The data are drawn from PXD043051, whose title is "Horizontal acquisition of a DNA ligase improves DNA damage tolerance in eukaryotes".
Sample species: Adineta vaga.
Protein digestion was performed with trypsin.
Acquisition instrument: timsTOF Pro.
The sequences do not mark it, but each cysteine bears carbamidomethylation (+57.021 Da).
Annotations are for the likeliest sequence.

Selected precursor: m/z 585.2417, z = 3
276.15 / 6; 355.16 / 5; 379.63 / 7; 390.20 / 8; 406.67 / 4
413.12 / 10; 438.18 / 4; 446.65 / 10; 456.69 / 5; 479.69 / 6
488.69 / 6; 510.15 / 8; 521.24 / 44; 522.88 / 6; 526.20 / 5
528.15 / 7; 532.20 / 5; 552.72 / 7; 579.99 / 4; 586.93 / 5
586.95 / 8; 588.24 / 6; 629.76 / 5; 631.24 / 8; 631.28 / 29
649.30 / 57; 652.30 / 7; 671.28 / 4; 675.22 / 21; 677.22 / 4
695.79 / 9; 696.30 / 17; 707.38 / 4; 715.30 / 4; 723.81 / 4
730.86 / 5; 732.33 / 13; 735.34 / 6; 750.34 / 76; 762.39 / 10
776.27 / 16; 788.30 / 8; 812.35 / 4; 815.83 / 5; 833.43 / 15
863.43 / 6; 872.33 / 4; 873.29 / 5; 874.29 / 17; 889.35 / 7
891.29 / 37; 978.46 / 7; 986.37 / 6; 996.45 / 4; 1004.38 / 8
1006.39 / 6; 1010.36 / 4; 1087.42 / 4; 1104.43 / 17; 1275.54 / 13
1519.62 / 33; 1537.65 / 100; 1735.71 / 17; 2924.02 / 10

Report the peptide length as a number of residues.
14 residues in total.

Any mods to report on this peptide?
No reportable modification.

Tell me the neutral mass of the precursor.
Neutral mass: 1752.703 Da; formula: (m/z − 1.00728) × 3.

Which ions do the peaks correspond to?
y2 +EK at 276.15; y3 +N at 390.20; y4 +M at 521.24; y5 +Q at 649.30; y6 +T at 750.34; y7 +I at 863.43; y8 +D at 978.46; y10 +HC at 1275.54; y11 2+ +D at 695.79; y12 +F at 1537.65; b6 at 776.27; b7 +D at 891.29; b8 +I at 1004.38; y5-H2O at 631.28; y6-H2O at 732.33; y10-NH3 2+ at 629.76; y12-H2O at 1519.62; b6-H2O 2+ at 379.63; b7-H2O at 873.29; b8-H2O at 986.37; b9-H2O at 1087.42; internal DHCD at 528.15

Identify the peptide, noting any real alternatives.
DTFDHCDITQMNEK, high

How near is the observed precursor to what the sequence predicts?
The m/z calculates to 585.2434, so the error is -2.9 ppm.

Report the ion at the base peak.
It is y12 at m/z 1537.65: the last 12 residues (FDHCDITQMNEK), charge 1+.